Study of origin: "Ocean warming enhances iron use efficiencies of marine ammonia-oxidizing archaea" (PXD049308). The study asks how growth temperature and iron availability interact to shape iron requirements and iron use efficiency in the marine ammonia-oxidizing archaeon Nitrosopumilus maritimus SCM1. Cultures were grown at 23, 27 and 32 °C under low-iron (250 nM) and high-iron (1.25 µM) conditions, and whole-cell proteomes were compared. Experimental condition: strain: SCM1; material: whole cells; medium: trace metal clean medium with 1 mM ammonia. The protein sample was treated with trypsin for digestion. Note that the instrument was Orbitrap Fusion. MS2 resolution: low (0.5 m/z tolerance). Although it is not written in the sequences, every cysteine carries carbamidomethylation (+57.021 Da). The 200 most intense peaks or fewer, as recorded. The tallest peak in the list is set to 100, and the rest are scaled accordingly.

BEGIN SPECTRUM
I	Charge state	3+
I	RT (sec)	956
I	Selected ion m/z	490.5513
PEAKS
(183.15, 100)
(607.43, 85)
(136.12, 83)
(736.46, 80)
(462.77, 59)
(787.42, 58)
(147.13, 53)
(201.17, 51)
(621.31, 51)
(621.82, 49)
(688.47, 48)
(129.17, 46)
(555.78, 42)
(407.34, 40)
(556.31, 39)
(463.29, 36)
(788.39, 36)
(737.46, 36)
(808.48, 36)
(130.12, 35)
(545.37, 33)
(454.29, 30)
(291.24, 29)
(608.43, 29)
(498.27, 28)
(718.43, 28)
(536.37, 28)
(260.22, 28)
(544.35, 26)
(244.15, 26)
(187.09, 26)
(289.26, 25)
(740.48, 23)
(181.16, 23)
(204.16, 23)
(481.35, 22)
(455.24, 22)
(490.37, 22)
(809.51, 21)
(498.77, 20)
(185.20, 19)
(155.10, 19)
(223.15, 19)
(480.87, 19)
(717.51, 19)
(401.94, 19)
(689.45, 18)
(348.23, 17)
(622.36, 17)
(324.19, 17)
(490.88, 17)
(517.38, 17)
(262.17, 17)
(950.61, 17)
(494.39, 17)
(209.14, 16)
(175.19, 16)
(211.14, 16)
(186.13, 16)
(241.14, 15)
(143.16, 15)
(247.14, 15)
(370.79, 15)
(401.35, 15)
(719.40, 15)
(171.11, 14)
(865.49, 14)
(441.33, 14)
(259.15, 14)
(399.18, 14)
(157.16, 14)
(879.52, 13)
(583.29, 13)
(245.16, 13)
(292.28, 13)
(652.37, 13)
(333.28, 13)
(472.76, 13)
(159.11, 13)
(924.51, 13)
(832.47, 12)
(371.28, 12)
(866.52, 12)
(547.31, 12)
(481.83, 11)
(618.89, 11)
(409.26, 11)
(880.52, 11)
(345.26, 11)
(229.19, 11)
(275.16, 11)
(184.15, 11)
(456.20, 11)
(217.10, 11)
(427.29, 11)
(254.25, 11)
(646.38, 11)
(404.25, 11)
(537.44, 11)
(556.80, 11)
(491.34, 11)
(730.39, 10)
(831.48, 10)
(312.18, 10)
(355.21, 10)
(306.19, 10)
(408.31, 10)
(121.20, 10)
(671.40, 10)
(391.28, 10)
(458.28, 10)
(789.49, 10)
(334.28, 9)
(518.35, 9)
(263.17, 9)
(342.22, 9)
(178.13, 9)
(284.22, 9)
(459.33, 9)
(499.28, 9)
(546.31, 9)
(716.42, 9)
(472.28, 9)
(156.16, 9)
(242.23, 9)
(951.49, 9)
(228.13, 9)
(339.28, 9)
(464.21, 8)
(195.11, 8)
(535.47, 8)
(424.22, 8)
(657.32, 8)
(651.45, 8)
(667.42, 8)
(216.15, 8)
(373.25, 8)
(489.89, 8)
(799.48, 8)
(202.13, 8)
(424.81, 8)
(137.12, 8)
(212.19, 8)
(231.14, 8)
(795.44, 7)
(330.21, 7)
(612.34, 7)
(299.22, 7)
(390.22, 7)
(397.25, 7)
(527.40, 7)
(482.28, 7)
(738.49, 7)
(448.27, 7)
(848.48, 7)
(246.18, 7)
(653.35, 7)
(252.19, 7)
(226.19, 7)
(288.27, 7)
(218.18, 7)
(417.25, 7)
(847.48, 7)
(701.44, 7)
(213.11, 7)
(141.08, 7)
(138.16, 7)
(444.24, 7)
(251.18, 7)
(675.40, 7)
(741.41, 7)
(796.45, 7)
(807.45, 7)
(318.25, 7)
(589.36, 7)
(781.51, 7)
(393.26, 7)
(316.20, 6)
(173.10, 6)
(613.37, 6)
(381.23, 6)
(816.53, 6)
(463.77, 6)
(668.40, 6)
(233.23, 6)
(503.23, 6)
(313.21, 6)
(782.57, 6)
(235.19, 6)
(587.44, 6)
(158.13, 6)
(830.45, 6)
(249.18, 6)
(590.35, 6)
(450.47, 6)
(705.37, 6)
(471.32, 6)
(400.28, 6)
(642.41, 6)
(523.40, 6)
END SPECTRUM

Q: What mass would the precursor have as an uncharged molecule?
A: A neutral mass of 1468.632 Da follows from (m/z − 1.00728) × 3.

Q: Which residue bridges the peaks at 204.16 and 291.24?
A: The difference is 87.08, which corresponds to serine (S), residue mass 87.03.

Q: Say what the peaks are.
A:
136.12: immonium Y
462.77: y8(2+)
787.42: y7
147.13: y1
201.17: a2
621.31: y11(2+)
129.17: y1-H2O
555.78: y10(2+)
788.39: y7 iso1
454.29: y4
291.24: y3
498.27: y9(2+)
740.48: b7
204.16: y2
583.29: y5
924.51: y8
229.19: b2
730.39: y6
342.22: b6(2+) or b3-H2O
741.41: b7 iso1

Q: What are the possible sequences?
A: {"EVMDAHGFEYSGK": "very high"}